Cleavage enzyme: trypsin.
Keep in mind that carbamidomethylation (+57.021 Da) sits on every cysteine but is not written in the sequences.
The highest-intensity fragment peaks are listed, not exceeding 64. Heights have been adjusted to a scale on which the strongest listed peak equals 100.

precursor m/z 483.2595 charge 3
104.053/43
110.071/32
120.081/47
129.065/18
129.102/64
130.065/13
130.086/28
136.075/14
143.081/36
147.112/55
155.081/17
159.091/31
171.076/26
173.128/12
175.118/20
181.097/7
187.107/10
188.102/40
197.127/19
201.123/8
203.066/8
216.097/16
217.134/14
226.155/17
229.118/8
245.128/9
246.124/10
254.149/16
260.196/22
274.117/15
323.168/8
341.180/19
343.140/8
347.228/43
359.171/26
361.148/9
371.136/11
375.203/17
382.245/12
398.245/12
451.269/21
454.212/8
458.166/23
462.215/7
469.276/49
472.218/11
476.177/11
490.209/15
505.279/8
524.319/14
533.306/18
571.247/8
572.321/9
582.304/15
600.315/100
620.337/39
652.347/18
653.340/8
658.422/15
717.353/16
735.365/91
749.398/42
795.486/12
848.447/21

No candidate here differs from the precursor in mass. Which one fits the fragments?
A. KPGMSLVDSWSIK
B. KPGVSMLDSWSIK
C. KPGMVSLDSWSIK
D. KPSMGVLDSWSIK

Choice B, KPGVSMLDSWSIK.

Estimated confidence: 0.99
Matched peaks: {"immonium M": 104.053, "y1-H2O": 129.102, "y1-NH3": 130.086, "y1": 147.112, "internal-PG": 155.081, "immonium W": 159.091, "internal-SI-CO": 173.128, "internal-VS": 187.107, "internal-SI": 201.123, "internal-DS": 203.066, "b2": 226.155, "internal-LD": 229.118, "internal-SW-CO": 246.124, "internal-PGV": 254.149, "y2": 260.196, "internal-SW": 274.117, "internal-PGVS": 341.180, "internal-SWS-H2O": 343.140, "y3": 347.228, "internal-SWS": 361.148, "b4": 382.245, "b5-H2O": 451.269, "b5": 469.276, "internal-PGVSM": 472.218, "internal-DSWS": 476.177, "y4": 533.306, "a6": 572.321, "b6-H2O": 582.304, "b6": 600.315, "y5": 620.337, "y6-H2O": 717.353, "y6": 735.365, "y7": 848.447}